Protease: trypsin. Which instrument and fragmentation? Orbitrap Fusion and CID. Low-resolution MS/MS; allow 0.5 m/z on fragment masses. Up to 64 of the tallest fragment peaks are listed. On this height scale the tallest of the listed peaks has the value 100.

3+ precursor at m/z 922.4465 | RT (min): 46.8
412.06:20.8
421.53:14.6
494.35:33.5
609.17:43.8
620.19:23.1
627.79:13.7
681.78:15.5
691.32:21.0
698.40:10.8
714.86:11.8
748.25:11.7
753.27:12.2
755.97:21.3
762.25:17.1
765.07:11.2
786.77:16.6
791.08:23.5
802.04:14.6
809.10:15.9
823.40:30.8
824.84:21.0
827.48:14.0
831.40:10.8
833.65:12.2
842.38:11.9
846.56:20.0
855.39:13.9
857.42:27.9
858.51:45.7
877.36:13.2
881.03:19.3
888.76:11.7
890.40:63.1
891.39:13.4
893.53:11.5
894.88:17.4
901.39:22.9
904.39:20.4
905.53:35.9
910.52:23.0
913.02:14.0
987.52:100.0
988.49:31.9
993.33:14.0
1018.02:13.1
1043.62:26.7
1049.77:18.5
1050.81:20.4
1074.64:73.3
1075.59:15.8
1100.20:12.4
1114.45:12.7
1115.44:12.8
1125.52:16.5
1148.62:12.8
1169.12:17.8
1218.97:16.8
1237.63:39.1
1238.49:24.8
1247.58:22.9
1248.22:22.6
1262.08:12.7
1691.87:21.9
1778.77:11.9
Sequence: TGIGTSYEQYKDGQYSPQAATGEVSK
Conf.: 0.99
Mods: none; Molecular formula: C119H181N31O45; Matched intensity: 47%; Cleavages seen: 12 of 25; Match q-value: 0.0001; Neutral mass: 2764.318 Da
Marked peaks:
y10	987.52
y11	1074.64
y9	890.40
y12	1237.63
y10^2	494.35
y10+i	988.49
y19^2	1043.62
y12+i	1238.49
y6	620.19
y23^2	1247.58
b15	1691.87
b14-H2O^2	755.97
y7	691.32
b15^2	846.56
b16-H2O^2	881.03
y8	762.25
y22^2	1218.97
y20^2	1125.52
y11+i	1075.59
y9+i	891.39
y16^2	833.65
b16	1778.77
b14^2	765.07